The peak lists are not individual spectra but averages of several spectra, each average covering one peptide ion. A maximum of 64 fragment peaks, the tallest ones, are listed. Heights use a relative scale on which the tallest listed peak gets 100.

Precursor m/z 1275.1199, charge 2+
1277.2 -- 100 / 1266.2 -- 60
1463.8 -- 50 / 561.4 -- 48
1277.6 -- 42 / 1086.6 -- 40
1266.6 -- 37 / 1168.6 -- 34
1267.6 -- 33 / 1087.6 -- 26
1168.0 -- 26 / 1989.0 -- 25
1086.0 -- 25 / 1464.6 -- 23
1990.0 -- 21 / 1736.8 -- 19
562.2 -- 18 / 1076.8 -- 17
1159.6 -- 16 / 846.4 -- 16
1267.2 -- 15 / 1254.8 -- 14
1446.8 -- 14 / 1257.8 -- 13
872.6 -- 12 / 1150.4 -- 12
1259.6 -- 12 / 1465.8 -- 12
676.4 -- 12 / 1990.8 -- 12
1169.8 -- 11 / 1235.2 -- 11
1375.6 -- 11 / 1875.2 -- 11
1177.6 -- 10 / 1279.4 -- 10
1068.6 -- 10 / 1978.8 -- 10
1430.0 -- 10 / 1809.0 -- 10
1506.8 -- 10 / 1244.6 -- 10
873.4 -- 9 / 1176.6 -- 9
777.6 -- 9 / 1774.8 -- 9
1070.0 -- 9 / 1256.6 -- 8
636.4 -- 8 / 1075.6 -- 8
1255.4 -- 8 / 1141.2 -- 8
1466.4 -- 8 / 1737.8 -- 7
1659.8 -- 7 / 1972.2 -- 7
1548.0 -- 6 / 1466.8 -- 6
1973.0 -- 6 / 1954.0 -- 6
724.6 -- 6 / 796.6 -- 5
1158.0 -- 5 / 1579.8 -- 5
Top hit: VDKGTAGLAGTDGETTTQGLDGLSER, highly likely, 90%
Mods: none; Chemical formula: C103H173N31O44; Theoretical neutral mass: 2548.2253 Da; Backbone bonds with an ion: 8 of 25; Protein match: Fructose-bisphosphate aldolase B (aldob, Q8JH71); Species: Danio rerio; Order not shown by the fragments: V1-A9, G10-D12, G13-E14, T17-Q18, G19-L20, G22-R26
Peak identities:
  561.4 y5
  676.4 y6
  846.4 y8
  1075.6 y10
  1176.6 y11
  1277.6 y12
  1463.8 y14
  1736.8 y17
  1086.6 b12
  1989.0 b21
  1259.6 y12-H2O
  724.6 b8-H2O
  796.6 b9-NH3
  1068.6 b12-H2O
  1244.6 a14
  1446.8 a16 or y14-NH3
  1266.2 precursor-H2O²⁺
  1087.6 b12 iso1
  1737.8 y17 iso1
  1990.0 b21 iso1

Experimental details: Taxon: Danio rerio. For these spectra the fragmentation method was CID. Fragment tolerance: 0.5 m/z.